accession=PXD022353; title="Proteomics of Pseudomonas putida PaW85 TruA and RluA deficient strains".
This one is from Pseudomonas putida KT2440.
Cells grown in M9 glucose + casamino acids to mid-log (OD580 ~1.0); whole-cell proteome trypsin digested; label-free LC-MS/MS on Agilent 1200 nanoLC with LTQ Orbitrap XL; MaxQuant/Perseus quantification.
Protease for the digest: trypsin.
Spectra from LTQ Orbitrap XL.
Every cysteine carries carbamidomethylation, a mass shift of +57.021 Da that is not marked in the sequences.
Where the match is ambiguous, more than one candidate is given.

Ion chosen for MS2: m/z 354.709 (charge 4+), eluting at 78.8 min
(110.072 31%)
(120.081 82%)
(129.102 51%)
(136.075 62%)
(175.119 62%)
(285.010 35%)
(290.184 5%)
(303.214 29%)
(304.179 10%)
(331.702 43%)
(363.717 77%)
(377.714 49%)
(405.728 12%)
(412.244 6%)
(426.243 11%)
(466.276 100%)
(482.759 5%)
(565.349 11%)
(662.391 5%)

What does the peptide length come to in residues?
Number of residues: 11.

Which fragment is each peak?
175.119 [y1], 303.214 [y2], 466.276 [y3], 565.349 [y4], 662.391 [y5], 331.702 [y5²⁺], 304.179 [b5²⁺], 377.714 [b6²⁺], 426.243 [b7²⁺], 110.072 [immonium H], 120.081 [immonium F], 136.075 [immonium Y]

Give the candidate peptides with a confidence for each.
1) HKLEVFPVYKR - firm, 99%

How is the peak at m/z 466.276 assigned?
Identity of m/z 466.276: y3 - the last 3 residues (YKR), charge 1+.

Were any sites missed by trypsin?
Yes: after K2 and K10 (2 in all).

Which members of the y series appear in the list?
y1, y2, y3, y4 and y5.